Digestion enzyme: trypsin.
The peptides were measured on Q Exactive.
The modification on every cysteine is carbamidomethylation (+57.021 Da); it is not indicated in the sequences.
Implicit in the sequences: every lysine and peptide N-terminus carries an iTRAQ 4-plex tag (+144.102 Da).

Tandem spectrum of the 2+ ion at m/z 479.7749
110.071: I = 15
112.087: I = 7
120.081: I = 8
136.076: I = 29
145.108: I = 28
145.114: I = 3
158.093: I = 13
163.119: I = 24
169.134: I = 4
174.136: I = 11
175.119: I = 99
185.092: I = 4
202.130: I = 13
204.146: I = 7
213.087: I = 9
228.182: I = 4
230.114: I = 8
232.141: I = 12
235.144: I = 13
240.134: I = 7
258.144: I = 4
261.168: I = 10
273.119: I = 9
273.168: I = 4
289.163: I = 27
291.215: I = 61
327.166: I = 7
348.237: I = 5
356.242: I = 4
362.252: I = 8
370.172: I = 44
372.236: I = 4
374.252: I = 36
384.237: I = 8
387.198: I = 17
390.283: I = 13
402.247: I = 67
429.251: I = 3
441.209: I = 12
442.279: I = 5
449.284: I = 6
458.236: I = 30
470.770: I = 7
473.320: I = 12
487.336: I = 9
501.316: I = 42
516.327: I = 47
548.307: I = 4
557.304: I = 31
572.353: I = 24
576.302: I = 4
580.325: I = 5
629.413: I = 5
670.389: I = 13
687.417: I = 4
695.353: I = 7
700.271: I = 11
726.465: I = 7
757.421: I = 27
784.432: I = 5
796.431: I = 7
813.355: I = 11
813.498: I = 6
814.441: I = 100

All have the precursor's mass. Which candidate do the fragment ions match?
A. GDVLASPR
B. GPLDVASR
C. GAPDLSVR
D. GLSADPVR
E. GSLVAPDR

Choice E (GSLVAPDR).

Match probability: 0.99
Peak assignments: 112.087 immonium R-NH3 | 145.108 whole tag | 158.093 y1-NH3 | 174.136 a1 | 175.119 y1 | 185.092 int(PD-CO) | 202.130 b1 | 213.087 int(PD) | 261.168 a2 | 273.119 y2-NH3 | 289.163 b2 | 370.172 y3-NH3 | 374.252 a3 | 384.237 b3-H2O | 387.198 y3 | 402.247 b3 | 441.209 y4-NH3 | 458.236 y4 | 470.770 prec-H2O++ | 473.320 a4 | 501.316 b4 | 557.304 y5 | 572.353 b5 | 670.389 y6 | 757.421 y7 | 784.432 b7